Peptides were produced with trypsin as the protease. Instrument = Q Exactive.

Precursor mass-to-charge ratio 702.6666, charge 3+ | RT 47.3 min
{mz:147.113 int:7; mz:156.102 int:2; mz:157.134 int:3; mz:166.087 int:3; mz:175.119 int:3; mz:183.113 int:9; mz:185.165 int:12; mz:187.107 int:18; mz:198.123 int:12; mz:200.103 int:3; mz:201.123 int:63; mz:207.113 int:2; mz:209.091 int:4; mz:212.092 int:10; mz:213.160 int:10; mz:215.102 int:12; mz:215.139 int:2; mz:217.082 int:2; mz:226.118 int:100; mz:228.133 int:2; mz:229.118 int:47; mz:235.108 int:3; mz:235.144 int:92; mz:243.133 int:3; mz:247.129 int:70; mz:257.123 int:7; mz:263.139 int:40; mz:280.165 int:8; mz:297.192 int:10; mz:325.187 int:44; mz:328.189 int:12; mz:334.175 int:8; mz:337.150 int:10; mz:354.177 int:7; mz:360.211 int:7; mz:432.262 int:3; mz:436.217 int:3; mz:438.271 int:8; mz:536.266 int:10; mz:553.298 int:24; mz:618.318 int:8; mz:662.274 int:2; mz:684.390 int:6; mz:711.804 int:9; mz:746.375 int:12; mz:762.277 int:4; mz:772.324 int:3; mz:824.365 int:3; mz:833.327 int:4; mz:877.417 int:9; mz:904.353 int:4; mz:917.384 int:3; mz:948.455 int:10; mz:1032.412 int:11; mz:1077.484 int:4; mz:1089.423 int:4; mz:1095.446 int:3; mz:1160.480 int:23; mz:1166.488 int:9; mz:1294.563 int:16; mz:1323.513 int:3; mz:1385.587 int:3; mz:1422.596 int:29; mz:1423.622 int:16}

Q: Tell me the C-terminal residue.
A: It is leucine or isoleucine (L/I).

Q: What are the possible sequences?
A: VYAGN(+0.98)EHN(+0.98)HAAQQPQVLDI, probability 90%

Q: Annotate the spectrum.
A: 229.118 (y2-H2O); 235.144 (a2); 247.129 (y2); 263.139 (b2); 325.187 (internal PQV); 328.189 (internal VLD); 334.175 (b3); 354.177 (internal QQP); 360.211 (y3); 438.271 (internal PQVL); 553.298 (internal PQVLD); 684.390 (y6); 711.804 (b13 2+); 772.324 (b7); 824.365 (b15 2+); 1095.446 (b10); 1166.488 (b11); 1422.596 (b13)

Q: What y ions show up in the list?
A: y2, y3 and y6.

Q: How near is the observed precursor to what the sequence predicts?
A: The computed m/z is 702.6677; the error is therefore -1.6 ppm.